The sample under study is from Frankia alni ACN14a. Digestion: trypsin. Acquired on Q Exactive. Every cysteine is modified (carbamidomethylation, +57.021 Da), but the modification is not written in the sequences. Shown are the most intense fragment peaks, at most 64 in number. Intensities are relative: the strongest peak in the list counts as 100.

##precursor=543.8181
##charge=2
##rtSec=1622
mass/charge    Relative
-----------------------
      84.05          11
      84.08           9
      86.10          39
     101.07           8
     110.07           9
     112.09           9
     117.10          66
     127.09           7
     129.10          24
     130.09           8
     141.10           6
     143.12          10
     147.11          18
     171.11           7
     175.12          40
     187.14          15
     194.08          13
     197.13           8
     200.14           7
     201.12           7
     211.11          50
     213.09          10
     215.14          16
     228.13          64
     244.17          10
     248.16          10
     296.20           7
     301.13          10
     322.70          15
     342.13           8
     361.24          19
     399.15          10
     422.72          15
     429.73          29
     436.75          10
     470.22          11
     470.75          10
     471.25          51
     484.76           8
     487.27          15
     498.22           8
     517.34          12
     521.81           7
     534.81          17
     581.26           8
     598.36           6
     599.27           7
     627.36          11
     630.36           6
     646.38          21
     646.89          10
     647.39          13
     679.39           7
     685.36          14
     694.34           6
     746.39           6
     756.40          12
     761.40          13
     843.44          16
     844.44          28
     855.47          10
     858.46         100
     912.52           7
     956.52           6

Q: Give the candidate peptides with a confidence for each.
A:
#1 LTVEALRER - 99%

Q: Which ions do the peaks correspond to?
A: {"y1": 175.12, "immonium L/I": 86.10, "prec-H2O++": 534.81, "b2": 215.14, "y5++": 322.70, "y8++": 487.27, "a2": 187.14, "y6-NH3": 756.40, "immonium E-H2O": 84.05, "y5-NH3": 627.36, "y7-NH3": 855.47, "y7++": 436.75, "immonium R-NH3": 112.09, "b2-H2O": 197.13, "b8": 912.52, "b3-H2O": 296.20, "y8-NH3": 956.52}
Probably co-isolated: VQPDEGVTLK, 2+, precursor 543.30. Ions: y1 147.11, b2 228.13, y3 361.24, y5 517.34, y6 646.38, y7 761.40, y8 858.46